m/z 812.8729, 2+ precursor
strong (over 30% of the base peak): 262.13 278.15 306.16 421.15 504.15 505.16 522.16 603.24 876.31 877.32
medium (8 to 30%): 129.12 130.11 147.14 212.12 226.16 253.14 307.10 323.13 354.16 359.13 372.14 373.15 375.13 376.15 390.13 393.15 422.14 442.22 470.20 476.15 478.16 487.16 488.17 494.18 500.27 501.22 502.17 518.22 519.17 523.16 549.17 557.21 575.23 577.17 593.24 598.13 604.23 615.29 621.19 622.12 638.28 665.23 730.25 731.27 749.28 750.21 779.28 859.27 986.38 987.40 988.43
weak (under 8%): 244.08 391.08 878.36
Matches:
* (-nh3)-QGHDTVQPNFQQDK (confidence 0.99)
Mods: ammonia loss on the N-terminus; Molecular formula: C69H101N21O25; Calculated monoisotopic mass: 1623.7277 Da; Matched intensity: 72%; Bond coverage: 11 of 13; Species: Mus musculus; Order taken from the database: Q1-H3
Fragment assignments:
147.14	y_1 +K
262.13	y_2 +D
390.13	y_3 +Q
518.22	y_4 +Q
665.23	y_5 +F
779.28	y_6 +N
876.31	y_7 +P
306.16	b_3 +(-nh3)-QGH
421.15	b_4 +D
522.16	b_5 +T
621.19	b_6 +V
749.28	b_7 +Q
129.12	y_1-H2O
244.08	y_2-H2O
372.14	y_3-H2O
373.15	y_3-NH3
501.22	y_4-NH3
987.40	y_8-NH3
504.15	b_5-H2O
731.27	b_7-H2O
278.15	a_3
393.15	a_4
494.18	a_5
593.24	a_6
603.24	b_6-H2O or y_10^2+
391.08	y_3 13C
422.14	b_4 13C
502.17	y_4-NH3 13C
505.16	b_5-H2O 13C
523.16	b_5 13C
622.12	b_6 13C
750.21	b_7 13C
877.32	y_7 13C
988.43	y_8-NH3 13C

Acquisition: Species sampled: Mus musculus. Sample conditions: material: spinal cord lysate; extract: SDS-PAGE gel slice, in-gel trypsin digest. The mass spectrometer was Orbitrap Fusion Lumos. Low-resolution MS/MS; allow 0.5 m/z on fragment masses.